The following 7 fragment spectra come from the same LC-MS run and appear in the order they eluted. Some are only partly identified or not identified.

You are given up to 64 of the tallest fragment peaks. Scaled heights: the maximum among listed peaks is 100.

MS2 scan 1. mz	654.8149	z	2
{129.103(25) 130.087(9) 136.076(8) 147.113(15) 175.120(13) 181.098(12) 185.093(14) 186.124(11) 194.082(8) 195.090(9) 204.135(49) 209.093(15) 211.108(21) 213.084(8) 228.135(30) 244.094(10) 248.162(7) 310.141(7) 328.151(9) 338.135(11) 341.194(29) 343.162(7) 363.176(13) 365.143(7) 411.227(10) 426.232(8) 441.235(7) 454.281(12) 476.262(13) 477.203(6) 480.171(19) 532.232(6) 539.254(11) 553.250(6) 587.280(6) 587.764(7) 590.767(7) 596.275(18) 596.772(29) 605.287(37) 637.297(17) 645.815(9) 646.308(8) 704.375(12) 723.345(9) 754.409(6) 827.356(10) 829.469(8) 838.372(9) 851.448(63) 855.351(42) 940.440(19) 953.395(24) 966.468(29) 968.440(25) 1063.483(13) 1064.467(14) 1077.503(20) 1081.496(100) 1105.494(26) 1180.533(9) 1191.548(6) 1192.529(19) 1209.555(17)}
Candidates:
1. VQDDFVEIHGK with a sodium ion in place of a proton (+21.982 Da); the site is not settled - 0.90
Peak labels:
y1	147.11
y2	204.14
y3	341.19
y4	454.28
y8	966.47
y9	1081.50
y10	1209.56
y10^2	605.29
b2	228.14
b3	343.16
b4	480.17
b7	855.35
b8	968.44
b9	1105.49
b9^2	553.25
y1-H2O	129.10
y1-NH3	130.09
y2-H2O	186.12
y9-H2O	1063.48
y9-NH3	1064.47
y10-H2O	1191.55
y10-NH3	1192.53
y10-H2O^2	596.28
y10-NH3^2	596.77
b2-NH3	211.11
a7	827.36
a8	940.44
a9	1077.50
precursor-H2O^2	645.82
precursor-NH3^2	646.31
HG internal	195.09
QD internal	244.09

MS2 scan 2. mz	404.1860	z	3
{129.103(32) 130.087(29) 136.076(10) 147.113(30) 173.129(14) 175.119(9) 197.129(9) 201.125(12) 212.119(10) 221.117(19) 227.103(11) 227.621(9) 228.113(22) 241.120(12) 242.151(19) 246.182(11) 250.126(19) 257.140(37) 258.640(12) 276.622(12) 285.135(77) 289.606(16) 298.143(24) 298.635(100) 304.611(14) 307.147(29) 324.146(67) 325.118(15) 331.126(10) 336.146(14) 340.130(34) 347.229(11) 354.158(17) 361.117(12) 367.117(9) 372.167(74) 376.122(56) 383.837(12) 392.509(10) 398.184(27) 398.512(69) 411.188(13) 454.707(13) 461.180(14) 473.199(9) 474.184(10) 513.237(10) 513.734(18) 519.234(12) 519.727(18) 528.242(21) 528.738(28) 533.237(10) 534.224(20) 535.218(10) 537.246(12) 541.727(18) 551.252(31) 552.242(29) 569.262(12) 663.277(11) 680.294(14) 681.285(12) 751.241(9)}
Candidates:
1. HFSPEDLTVK + a calcium ion in place of two protons (+37.947 Da) (site open) - 0.90
Peak labels:
y1	147.11
y2	246.18
y3	347.23
y5^2	307.15
y9^2	537.25
b2	285.14
b3	372.17
b6	751.24
b6^2	376.12
y1-H2O	129.10
y1-NH3	130.09
y5-H2O^2	298.14
y5-NH3^2	298.64
y7-H2O^2	411.19
y8-H2O^2	454.71
y9-H2O^2	528.24
y9-NH3^2	528.74
b3-H2O	354.16
b6-H2O^2	367.12
b8-H2O^2	474.18
a2	257.14
precursor-H2O^3	398.18
precursor-NH3^3	398.51
TV-CO internal	173.13
TV internal	201.13
PE internal	227.10

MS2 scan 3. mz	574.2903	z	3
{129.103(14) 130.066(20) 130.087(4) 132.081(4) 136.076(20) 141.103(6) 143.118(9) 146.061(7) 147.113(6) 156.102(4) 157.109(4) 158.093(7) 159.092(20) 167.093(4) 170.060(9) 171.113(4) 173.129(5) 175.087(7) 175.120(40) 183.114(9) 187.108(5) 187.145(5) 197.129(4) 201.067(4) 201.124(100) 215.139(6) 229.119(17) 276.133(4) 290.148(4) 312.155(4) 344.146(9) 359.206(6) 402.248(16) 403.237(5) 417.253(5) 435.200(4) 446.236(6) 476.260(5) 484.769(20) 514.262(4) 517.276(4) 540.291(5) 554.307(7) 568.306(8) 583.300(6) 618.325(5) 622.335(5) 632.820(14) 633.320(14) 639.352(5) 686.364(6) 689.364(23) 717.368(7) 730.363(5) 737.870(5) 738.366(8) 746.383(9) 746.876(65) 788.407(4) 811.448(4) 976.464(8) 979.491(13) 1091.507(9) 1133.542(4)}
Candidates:
1. N[Deamidated]LDIERPTYTNLN[Deamidated]R - 0.75
2. N[Deamidated]LDIERPTYTN[Deamidated]LNR - 0.20
Peak labels (top candidate):
y1	175.12
y2	290.15
y3	403.24
y4	517.28
y5	618.33
y8	979.49
y9^2	568.31
y10^2	632.82
y11^2	689.36
y12^2	746.88
b2	229.12
b3	344.15
y1-H2O	157.11
y1-NH3	158.09
y12-H2O^2	737.87
y12-NH3^2	738.37
a2	201.12
DIER internal	514.26
immonium Y	136.08
y10^2 isotope	633.32

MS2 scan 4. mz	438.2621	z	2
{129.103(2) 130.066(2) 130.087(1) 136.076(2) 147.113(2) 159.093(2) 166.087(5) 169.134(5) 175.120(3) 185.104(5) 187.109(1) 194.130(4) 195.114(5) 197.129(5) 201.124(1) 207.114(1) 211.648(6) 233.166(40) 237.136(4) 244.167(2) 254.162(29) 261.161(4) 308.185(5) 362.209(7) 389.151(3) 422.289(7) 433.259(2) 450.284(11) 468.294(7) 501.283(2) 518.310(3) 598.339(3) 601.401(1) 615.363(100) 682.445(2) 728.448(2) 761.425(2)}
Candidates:
1. FLPRPVF - 0.99
PTMs: none; Formula: C45H66N10O8; Calculated mass: 874.5065 Da; Matched intensity: 77%
Peak labels:
y1	166.09
y3	362.21
y4	518.31
y5	615.36
y5^2	308.19
y6	728.45
b2	261.16
y4-NH3	501.28
y5-NH3	598.34
a2	233.17
PV-CO internal	169.13
PV internal	197.13
PR internal	254.16
PRPV internal	450.28

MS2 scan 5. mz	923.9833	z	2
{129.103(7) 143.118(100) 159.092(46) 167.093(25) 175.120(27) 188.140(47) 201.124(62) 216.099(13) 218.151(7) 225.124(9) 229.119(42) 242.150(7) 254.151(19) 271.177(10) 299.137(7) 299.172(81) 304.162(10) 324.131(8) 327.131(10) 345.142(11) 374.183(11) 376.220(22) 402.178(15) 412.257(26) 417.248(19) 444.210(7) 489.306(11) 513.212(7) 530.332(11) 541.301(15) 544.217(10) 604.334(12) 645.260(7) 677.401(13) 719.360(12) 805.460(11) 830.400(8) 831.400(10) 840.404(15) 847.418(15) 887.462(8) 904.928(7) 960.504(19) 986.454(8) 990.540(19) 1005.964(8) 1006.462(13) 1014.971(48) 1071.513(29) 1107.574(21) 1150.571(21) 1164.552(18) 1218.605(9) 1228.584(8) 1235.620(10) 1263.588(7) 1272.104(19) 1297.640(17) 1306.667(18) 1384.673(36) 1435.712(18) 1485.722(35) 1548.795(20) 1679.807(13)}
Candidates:
1. [Carbamidomethyl]-LQLEAQFLQDDISAAK - 0.70
Peak labels:
y2	218.15
y4	376.22
y5	489.31
y6	604.33
y7	719.36
y8	847.42
y9	960.50
y10	1107.57
y11	1235.62
y12	1306.67
y13	1435.71
y14	1548.80
b2	299.17
b3	412.26
b4	541.30
b7	887.46
y1-H2O	129.10
y2-NH3	201.12
y8-NH3	830.40
y11-NH3	1218.61
a1	143.12
a2	271.18
DI internal	229.12
QL internal	242.15

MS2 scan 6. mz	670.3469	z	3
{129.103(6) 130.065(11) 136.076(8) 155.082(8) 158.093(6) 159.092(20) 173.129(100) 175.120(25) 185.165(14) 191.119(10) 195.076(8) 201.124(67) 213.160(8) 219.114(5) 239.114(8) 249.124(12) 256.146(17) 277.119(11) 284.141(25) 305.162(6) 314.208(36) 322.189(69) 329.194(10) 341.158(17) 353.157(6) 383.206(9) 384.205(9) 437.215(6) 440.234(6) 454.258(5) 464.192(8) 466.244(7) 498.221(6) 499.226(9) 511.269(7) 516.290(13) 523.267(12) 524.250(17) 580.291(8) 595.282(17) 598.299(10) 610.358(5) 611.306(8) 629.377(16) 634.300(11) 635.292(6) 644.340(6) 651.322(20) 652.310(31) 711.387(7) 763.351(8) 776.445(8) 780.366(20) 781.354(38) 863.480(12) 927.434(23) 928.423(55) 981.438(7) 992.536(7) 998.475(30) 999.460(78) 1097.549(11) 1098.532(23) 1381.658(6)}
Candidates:
1. SIIVSAGPWVAFEQSN[Deamidated]FR - 0.99
PTMs: deamidation on N16; Formula: C93H137N23O27; Calculated mass: 2008.0054 Da; Matched intensity: 66%
Peak labels:
y1	175.12
y2	322.19
y3	437.22
y3^2	219.11
y4	524.25
y5	652.31
y6	781.35
y7	928.42
y8	999.46
y9	1098.53
y11	1381.66
b2	201.12
b3	314.21
y1-NH3	158.09
y2-NH3	305.16
y5-H2O	634.30
y5-NH3	635.29
y6-H2O	763.35
y8-H2O	981.44
b7-H2O	610.36
a2	173.13
GP internal	155.08
IV-CO internal	185.17
IV internal	213.16
FE-CO internal	249.12
PW-CO internal	256.15
FE internal	277.12
PW internal	284.14
GPWV internal	440.23
immonium W	159.09

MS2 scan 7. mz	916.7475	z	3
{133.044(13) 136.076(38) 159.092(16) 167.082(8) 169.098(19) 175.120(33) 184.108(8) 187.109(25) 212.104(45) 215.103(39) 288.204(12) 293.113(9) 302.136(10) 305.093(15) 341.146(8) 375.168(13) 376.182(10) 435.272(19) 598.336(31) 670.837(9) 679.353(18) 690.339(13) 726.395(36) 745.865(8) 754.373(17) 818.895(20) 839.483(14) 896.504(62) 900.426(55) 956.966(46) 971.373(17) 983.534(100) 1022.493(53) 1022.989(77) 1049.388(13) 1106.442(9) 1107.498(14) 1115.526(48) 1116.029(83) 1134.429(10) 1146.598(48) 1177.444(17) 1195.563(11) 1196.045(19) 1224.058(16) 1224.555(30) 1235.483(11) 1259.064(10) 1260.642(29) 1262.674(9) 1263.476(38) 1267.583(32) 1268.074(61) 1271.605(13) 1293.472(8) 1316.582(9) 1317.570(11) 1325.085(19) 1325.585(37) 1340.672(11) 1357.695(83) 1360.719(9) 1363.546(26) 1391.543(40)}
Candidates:
1. VDSGC[Carbamidomethyl]WMLYEQPNYSGLQYFLR plus a sodium ion in place of a proton (+21.982 Da), site not determined - 0.90
Peak labels:
y1	175.12
y2	288.20
y3	435.27
y4	598.34
y5	726.40
y6	839.48
y7	896.50
y8	983.53
y9	1146.60
y10	1260.64
y11	1357.70
y11^2	679.35
y13^2	818.90
y14^2	900.43
y15^2	956.97
y16^2	1022.49
y17^2	1115.53
y19^2	1224.06
y21^2	1325.09
b2	215.10
b3	302.14
b10	1263.48
b11	1391.54
y11-NH3	1340.67
y11-NH3^2	670.84
y20-NH3^2	1259.06
y21-NH3^2	1316.58
b4-H2O	341.15
a2	187.11
a10	1235.48
a11	1363.55
PN-CO internal	184.11
PN internal	212.10
SGC[Carbamidomethyl] internal	305.09
PNY internal	375.17
immonium C(cam)	133.04
immonium Y	136.08
immonium W	159.09
y16^2 isotope	1022.99
y17^2 isotope	1116.03
y19^2 isotope	1224.56
y21^2 isotope	1325.59

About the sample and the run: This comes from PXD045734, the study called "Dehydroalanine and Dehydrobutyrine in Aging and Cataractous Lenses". The sample was sourced from Homo sapiens. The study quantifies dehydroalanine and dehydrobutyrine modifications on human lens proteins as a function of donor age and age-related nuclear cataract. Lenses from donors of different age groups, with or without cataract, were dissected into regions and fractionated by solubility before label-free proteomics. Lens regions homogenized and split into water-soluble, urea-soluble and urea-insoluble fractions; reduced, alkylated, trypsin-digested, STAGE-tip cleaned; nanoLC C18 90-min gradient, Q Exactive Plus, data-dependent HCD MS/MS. Sample conditions: material: lens fiber cells; extract: urea-insoluble fraction. Enzyme used for proteolysis: trypsin. Fragmentation technique: HCD.